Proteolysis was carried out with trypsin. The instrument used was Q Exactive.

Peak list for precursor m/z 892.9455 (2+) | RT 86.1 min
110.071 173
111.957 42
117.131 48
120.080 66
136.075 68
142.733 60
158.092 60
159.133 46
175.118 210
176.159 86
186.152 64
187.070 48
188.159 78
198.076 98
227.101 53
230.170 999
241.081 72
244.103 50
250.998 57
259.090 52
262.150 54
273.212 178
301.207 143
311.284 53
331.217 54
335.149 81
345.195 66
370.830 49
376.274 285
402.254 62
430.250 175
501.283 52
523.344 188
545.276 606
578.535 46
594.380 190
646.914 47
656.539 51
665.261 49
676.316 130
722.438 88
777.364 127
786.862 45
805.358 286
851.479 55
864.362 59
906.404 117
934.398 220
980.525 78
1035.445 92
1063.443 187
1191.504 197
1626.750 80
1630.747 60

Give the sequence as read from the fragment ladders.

Taking the precursor at m/z 892.9455 with its charge of 2+, we get a neutral mass of 1783.876 Da.

y series, C-terminal end first, starting from the mass of water plus a proton (19.018):
y1 376.274: +357.256 = K(+229.16)
y2 523.344: +147.070 = F
y3 594.380: +71.036 = A
y4 722.438: +128.058 = Q
y5 851.479: +129.041 = E
y6 980.525: +129.046 = E
Subtracting the last y ion from MH+: 804.36 = a stretch that the mass alone does not identify

Take a proton (1.007) as the start and read the b series from the N-terminus:
b1 301.207: +300.200 = A with the terminal +229.16
b2 430.250: +129.043 = E
b3 545.276: +115.026 = D
b4 676.316: +131.040 = M
b5 805.358: +129.042 = E
b6 934.398: +129.040 = E
b7 1063.443: +129.045 = E
b8 1191.504: +128.061 = Q
The last b ion falls 575.37 short of MH+ minus water, which corresponds to a stretch that the mass alone does not identify

The matched peptide reads [TMT6plex]-AEDMEEEQAFK[TMT6plex] and has a calculated mass of 1783.870 Da.

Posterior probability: 99%
Peak assignments:
- 120.080: imm F
- 230.170: cleaved tag
- 241.081: EE-H2O internal
- 259.090: EE internal
- 273.212: a1
- 301.207: b1
- 376.274: y1
- 402.254: a2
- 430.250: b2
- 523.344: y2
- 545.276: b3
- 594.380: y3
- 676.316: b4
- 722.438: y4
- 777.364: a5
- 805.358: b5
- 851.479: y5
- 906.404: a6
- 934.398: b6
- 980.525: y6
- 1035.445: a7
- 1063.443: b7
- 1191.504: b8